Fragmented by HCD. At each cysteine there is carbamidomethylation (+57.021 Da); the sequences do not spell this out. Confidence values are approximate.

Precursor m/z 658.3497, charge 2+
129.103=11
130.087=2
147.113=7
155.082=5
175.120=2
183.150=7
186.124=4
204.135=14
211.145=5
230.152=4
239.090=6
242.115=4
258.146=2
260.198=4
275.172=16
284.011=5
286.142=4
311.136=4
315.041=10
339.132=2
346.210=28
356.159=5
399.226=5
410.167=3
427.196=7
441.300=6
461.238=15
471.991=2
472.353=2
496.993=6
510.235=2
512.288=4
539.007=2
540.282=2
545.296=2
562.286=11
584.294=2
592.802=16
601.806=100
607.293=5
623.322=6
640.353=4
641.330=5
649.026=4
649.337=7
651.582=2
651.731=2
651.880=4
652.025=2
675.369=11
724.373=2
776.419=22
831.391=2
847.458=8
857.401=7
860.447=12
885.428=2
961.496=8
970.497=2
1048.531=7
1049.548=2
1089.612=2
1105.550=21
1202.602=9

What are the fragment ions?
147.113 y1+; 204.135 y2+; 275.172 y3+; 346.210 y4+; 461.238 y5+; 562.286 y6+; 675.369 y7+; 776.419 y8+; 847.458 y9+; 961.496 y10+; 1048.531 y11+; 1105.550 y12+; 1202.602 y13+; 601.806 y13++; 211.145 b2+; 540.282 b6+; 641.330 b7+; 970.497 b10+; 129.103 y1-H2O+; 130.087 y1-NH3+; 186.124 y2-H2O+; 258.146 y3-NH3+; 592.802 y13-H2O++; 623.322 b7-H2O+; 183.150 a2+; 512.288 a6+; 649.337 prec-H2O++; 155.082 int(PG); 242.115 int(PGS); 356.159 int(PGSN); 427.196 int(PGSNA)

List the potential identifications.
1. IPGSNATLTN[Deamidated]AAGK: confident

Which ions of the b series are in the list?
b2, b6, b7 and b10.